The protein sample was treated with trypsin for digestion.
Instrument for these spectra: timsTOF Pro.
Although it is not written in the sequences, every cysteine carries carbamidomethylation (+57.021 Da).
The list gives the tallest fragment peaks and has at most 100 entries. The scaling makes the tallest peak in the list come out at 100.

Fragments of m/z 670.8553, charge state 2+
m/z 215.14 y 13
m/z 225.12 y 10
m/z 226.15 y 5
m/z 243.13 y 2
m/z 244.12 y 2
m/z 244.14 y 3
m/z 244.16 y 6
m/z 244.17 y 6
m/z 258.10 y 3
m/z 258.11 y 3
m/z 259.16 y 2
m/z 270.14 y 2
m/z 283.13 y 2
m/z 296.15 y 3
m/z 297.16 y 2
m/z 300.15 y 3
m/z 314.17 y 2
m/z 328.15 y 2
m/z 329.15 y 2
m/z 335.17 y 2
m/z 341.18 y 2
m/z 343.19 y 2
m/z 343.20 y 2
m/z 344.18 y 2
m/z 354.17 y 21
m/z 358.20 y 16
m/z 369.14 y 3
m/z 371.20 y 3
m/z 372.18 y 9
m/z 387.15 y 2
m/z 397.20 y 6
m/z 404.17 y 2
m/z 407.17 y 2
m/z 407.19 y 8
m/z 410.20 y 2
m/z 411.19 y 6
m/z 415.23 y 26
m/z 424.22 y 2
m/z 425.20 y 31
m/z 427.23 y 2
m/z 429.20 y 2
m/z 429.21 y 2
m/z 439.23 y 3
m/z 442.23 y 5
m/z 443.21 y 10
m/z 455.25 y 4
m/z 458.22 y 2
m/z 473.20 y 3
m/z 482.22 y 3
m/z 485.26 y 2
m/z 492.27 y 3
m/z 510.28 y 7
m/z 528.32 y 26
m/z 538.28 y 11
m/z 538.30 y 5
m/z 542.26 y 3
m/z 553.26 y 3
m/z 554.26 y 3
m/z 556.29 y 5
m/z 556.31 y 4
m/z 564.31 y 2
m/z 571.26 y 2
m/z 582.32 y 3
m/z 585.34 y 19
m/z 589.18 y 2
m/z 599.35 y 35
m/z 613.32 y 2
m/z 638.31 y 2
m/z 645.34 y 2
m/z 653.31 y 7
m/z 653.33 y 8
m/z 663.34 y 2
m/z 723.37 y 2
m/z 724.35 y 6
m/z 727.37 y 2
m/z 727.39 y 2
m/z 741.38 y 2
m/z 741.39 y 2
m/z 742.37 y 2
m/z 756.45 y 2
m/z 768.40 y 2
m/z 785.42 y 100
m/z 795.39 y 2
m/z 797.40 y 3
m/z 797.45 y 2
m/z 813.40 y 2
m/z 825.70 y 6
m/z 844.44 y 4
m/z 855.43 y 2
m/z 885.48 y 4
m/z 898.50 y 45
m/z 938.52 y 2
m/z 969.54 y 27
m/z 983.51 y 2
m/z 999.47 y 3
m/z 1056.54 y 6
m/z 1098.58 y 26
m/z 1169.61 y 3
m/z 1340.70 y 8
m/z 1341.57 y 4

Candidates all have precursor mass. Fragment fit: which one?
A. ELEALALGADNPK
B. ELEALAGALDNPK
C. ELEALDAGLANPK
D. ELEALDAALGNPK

Best fit: D
Totals of matched b and y ions: 12 for A, 11 for B, 13 for C and 16 for D.

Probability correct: 99%
Labelled peaks: 215.14 = a2, 225.12 = b2-H2O, 226.15 = y2-H2O, 243.13 = b2, 244.17 = y2, 300.15 = internal ALD, 314.17 = internal LEA, 341.18 = y3-NH3, 344.18 = a3, 354.17 = b3-H2O, 358.20 = y3, 372.18 = b3, 415.23 = y4, 425.20 = b4-H2O, 429.20 = internal EALD, 443.21 = b4, 528.32 = y5, 538.28 = b5-H2O, 556.29 = b5, 582.32 = y6-NH3, 599.35 = y6, 653.31 = b6-H2O, 724.35 = b7-H2O, 742.37 = b7, 768.40 = y8-NH3, 785.42 = y8, 795.39 = b8-H2O, 813.40 = b8, 898.50 = y9, 969.54 = y10, 983.51 = b10, 1098.58 = y11, 1340.70 = precursor